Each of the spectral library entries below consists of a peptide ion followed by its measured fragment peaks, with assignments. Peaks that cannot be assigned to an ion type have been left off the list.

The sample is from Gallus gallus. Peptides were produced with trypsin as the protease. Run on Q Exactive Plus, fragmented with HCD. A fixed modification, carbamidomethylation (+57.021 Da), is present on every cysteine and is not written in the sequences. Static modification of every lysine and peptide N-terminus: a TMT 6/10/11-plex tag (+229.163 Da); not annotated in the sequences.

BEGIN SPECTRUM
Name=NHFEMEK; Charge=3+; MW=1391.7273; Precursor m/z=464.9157
102.06 ... 4 "E immonium"
104.05 ... 4 "M immonium"
110.07 ... 21 "H immonium"
120.08 ... 100 "F immonium"
230.17 ... 23 "tag ion"
232.62 ... 1 "b2-NH3^2+"
241.14 ... 18 "b2^2+"
249.12 ... 5 "int FE-CO"
277.12 ... 4 "int FE"
314.67 ... 9 "b3^2+"
316.22 ... 5 "a1"
344.21 ... 25 "b1"
370.68 ... 2 "b4-NH3^2+"
376.28 ... 24 "y1"
379.19 ... 17 "b4^2+"
453.28 ... 20 "a2"
481.27 ... 61 "b2"
487.31 ... 4 "y2-H2O"
505.32 ... 22 "y2"
600.34 ... 2 "a3"
628.34 ... 4 "b3"
636.36 ... 23 "y3"
747.39 ... 6 "y4-H2O"
765.40 ... 15 "y4"
912.46 ... 2 "y5"
END SPECTRUM
Certainty: 99%

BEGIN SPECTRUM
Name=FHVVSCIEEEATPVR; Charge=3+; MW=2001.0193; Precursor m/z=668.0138
102.06 ... 11 "E immonium"
110.07 ... 16 "H immonium"
120.08 ... 50 "F immonium"
133.04 ... 15 "C(cam) immonium"
175.12 ... 30 "y1"
230.17 ... 45 "tag ion"
248.07 ... 12 "int SC"
257.65 ... 30 "b2^2+"
307.19 ... 48 "b3^2+"
354.21 ... 20 "y3-NH3"
356.72 ... 34 "b4^2+"
371.24 ... 20 "y3"
377.24 ... 16 "b1"
391.23 ... 18 "b5-H2O^2+"
400.24 ... 16 "b5^2+"
471.25 ... 16 "b6-H2O^2+"
472.29 ... 14 "y4"
480.25 ... 12 "b6^2+"
486.30 ... 11 "a2"
514.30 ... 100 "b2"
543.32 ... 25 "y5"
585.37 ... 10 "a3"
613.36 ... 46 "b3"
672.36 ... 27 "y6"
712.43 ... 20 "b4"
781.45 ... 7 "b5-H2O"
783.39 ... 8 "y7-H2O"
799.47 ... 13 "b5"
801.41 ... 34 "y7"
912.44 ... 14 "y8-H2O"
930.45 ... 52 "y8"
1043.53 ... 18 "y9"
1203.57 ... 8 "y10"
1290.59 ... 18 "y11"
END SPECTRUM
Certainty: 99%

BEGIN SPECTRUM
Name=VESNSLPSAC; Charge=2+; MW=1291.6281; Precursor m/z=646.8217
102.06 ... 6 "E immonium"
133.04 ... 13 "C(cam) immonium"
157.10 ... 11 "int PS-CO"
167.08 ... 29 "int PS-H2O"
179.05 ... 89 "y1"
185.09 ... 18 "int PS"
230.17 ... 67 "tag ion"
238.12 ... 27 "int PSA-H2O"
250.08 ... 52 "y2"
256.13 ... 20 "int PSA"
301.24 ... 9 "a1"
329.24 ... 15 "b1"
337.12 ... 10 "y3"
430.29 ... 5 "a2"
434.17 ... 48 "y4"
458.28 ... 27 "b2"
545.32 ... 12 "b3"
631.36 ... 7 "a4"
659.36 ... 36 "b4"
718.39 ... 30 "a5"
728.37 ... 36 "b5-H2O"
746.39 ... 100 "b5"
831.48 ... 27 "a6"
841.46 ... 17 "b6-H2O"
842.45 ... 5 "b6-NH3"
859.47 ... 43 "b6"
1043.55 ... 5 "b8"
END SPECTRUM
Certainty: 99%